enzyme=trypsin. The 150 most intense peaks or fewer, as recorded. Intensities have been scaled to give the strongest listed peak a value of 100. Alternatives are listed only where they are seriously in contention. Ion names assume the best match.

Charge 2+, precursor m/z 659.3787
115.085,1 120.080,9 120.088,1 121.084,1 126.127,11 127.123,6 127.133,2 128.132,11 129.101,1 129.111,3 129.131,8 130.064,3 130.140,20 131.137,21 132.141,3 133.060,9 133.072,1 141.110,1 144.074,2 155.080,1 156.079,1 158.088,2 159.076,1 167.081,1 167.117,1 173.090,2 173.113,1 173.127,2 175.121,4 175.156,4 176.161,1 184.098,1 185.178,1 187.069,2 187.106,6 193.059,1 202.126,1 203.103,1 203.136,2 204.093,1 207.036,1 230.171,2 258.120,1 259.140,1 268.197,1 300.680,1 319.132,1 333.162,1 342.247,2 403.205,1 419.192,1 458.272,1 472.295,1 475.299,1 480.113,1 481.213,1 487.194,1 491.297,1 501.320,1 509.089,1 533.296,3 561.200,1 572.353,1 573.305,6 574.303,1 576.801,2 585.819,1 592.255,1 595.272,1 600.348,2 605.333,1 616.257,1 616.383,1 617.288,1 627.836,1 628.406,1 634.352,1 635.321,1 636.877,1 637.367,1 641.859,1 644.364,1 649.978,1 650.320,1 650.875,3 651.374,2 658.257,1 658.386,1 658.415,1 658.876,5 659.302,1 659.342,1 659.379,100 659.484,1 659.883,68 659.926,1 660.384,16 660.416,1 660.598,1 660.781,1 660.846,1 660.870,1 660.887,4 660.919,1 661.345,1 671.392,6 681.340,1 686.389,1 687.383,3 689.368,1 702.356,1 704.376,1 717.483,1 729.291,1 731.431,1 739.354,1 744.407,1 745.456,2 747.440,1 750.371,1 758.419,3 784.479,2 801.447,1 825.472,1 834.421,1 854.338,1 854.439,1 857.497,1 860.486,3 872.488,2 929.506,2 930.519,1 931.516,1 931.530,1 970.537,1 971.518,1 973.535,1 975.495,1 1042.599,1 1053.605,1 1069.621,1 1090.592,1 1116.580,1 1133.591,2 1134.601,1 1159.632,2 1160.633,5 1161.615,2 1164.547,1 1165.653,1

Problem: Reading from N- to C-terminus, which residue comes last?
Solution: R = arginine.

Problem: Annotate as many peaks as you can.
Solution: 175.121 y1, 533.296 y5, 745.456 y7, 860.486 y8, 975.495 y9, 458.272 b2, 573.305 b3, 686.389 b4, 872.488 b6, 929.506 b7, 1042.599 b8, 259.140 y2-NH3, 650.875 precursor-NH3++, 659.379 precursor++, 129.111 imm. R, 230.171 tag ion, 126.127 tag reporter, 127.123 tag reporter, 127.133 tag reporter, 128.132 tag reporter, 129.131 tag reporter, 130.140 tag reporter, 131.137 tag reporter, 132.141 tag reporter iso1, 651.374 precursor-NH3++ iso1, 659.883 precursor++ iso1, 660.384 precursor++ iso2

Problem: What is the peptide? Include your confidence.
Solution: (+229.16)-IDDIVSGITR
Confidence in the match: 0.99
Competing matches: -

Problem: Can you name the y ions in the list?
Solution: y1, y5, y7, y8 and y9.

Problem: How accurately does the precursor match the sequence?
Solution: Theory gives m/z 659.3824; the error is then -5.6 ppm.